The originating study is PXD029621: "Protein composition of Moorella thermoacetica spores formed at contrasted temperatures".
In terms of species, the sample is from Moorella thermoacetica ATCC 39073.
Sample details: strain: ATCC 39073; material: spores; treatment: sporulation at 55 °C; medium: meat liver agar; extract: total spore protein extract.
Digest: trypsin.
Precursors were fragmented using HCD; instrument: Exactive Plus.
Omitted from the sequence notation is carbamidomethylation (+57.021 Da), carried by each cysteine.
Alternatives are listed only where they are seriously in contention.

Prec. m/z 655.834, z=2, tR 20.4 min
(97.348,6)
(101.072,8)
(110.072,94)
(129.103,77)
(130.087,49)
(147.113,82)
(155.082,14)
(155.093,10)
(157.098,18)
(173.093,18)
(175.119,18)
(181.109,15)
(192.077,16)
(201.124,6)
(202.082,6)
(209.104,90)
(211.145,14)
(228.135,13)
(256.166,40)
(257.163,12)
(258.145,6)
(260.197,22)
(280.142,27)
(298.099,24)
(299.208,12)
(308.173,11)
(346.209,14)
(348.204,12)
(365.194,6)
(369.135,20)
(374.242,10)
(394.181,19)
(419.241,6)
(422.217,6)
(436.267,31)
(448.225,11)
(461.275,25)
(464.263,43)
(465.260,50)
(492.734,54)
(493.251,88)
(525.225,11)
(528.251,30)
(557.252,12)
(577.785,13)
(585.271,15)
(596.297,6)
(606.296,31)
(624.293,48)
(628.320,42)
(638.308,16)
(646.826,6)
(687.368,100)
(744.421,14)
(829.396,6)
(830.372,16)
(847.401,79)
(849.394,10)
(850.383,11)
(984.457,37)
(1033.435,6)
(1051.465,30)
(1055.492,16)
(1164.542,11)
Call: VGVAHCPESNLK - 90%
Intensity explained: 70%
Backbone bonds with an ion: 10 of 11
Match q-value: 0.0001
Measured neutral mass: 1309.653 Da
Order not fixed by the main ion series: P7-E8
Peak annotations: y1 at 147.113; y2 at 260.197; y3 at 374.242; y4 at 461.275; y6 at 687.368; y7 at 847.401; y8 at 984.457; y8^2 at 492.734; y9 at 1055.492; y9^2 at 528.251; y10^2 at 577.785; y11^2 at 606.296; b2 at 157.098; b3 at 256.166; b5 at 464.263; b6 at 624.293; b8 at 850.383; b10 at 1051.465; b11 at 1164.542; y1-17 at 130.087; y7-18 at 829.396; y7-17 at 830.372; a2 at 129.103; a5 at 436.267; a6 at 596.297; prec-18^2 at 646.826; int AH-28 at 181.109; int SN at 202.082; int AH at 209.104; int NL at 228.135; int HC at 298.099; int VAH at 308.173; int GVAH at 365.194; int AHC at 369.135; imm(H) at 110.072